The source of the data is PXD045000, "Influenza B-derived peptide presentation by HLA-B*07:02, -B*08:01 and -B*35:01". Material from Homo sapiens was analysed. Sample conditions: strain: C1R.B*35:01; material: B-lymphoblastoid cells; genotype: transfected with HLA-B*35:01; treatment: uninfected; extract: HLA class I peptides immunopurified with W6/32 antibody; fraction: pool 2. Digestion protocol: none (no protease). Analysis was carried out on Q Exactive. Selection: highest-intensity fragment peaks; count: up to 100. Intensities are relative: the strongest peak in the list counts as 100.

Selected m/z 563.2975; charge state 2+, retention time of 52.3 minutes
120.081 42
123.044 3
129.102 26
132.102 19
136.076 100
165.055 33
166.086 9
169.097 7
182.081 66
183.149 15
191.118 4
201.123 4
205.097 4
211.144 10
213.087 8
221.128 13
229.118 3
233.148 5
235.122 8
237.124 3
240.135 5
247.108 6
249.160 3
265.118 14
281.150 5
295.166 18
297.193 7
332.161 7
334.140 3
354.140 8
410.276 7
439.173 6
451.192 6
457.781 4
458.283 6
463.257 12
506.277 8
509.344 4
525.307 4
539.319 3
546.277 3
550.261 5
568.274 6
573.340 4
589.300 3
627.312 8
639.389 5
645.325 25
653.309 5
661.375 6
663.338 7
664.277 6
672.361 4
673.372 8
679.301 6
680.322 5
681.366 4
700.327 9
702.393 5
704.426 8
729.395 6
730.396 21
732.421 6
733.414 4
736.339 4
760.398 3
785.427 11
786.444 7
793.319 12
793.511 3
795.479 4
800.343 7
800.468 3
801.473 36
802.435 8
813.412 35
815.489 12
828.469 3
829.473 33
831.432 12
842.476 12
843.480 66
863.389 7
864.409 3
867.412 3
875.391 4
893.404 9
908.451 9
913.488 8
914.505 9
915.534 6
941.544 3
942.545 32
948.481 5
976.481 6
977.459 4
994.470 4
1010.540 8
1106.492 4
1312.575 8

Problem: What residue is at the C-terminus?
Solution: Leucine or isoleucine, symbol L/I.

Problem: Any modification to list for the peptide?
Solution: No reportable modification.

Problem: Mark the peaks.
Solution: 132.102 is y1 +L; 295.166 is y2 +Y; 463.257 is y4 +PA; 704.426 is y6 +KL; 550.261 is b4; 663.338 is b5 +L; 760.398 is b6 +P; 831.432 is b7 +A; 994.470 is b8 +Y; 645.325 is b5-18; 813.412 is b7-18; 976.481 is b8-18; 977.459 is b8-17; 265.118 is a2; 332.161 is PAY internal; 410.276 is KLPA internal; 136.076 is Y immonium

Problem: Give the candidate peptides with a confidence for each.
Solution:
  EYEKLPAYL, fairly high, 95%
  GSYIELPAYL, very low, 5%

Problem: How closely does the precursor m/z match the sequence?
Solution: The calculated value is m/z 563.2950, and the resulting error is +4.5 ppm.

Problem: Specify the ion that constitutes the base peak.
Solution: The peak at m/z 136.076 is Y immonium: the immonium ion of tyrosine.

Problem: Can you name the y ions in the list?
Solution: y1, y2, y4 and y6.